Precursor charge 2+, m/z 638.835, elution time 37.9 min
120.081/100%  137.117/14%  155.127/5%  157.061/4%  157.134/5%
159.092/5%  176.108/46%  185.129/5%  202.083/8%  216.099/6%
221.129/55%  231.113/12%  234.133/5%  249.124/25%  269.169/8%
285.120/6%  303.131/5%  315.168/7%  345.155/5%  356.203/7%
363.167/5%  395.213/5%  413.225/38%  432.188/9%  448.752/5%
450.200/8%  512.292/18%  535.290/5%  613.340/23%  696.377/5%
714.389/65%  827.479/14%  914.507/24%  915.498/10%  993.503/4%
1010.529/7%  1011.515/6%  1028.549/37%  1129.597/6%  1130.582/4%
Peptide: FTNSLTTVGSNK(+8)
How sure: 99%
Mods: a heavy SILAC label on K12
Molecular formula: C48[13C]6H89N13[15N]2O20
Calculated monoisotopic mass: 1275.6550 Da
Explained intensity: 85%
Bonds covered: 11 of 11
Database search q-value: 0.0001
Taxon: Homo sapiens
Precursor neutral mass: 1275.655 Da
Residues whose order the peaks leave open: none
Fragment matches: [(155.127, "y1"), (269.169, "y2"), (356.203, "y3"), (413.225, "y4"), (512.292, "y5"), (613.340, "y6"), (714.389, "y7"), (827.479, "y8"), (914.507, "y9"), (1028.549, "y10"), (1129.597, "y11"), (249.124, "b2"), (363.167, "b3"), (450.200, "b4"), (137.117, "y1-H2O"), (395.213, "y4-H2O"), (696.377, "y7-H2O"), (448.752, "y9-H2O++"), (1010.529, "y10-H2O"), (1011.515, "y10-NH3"), (231.113, "b2-H2O"), (345.155, "b3-H2O"), (432.188, "b4-H2O"), (221.129, "a2"), (202.083, "int. NS"), (216.099, "int. TN"), (285.120, "int. TNS-H2O"), (303.131, "int. TNS"), (315.168, "int. NSL"), (120.081, "immonium F")]

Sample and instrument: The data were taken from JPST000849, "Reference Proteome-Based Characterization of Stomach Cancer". Sample species: Homo sapiens. Conditions of this sample: strain: MKN-74; material: cells; health: stomach cancer; fraction: fraction 7. Protease used: trypsin. Fragmentation was carried out by HCD, with Q Exactive as the instrument.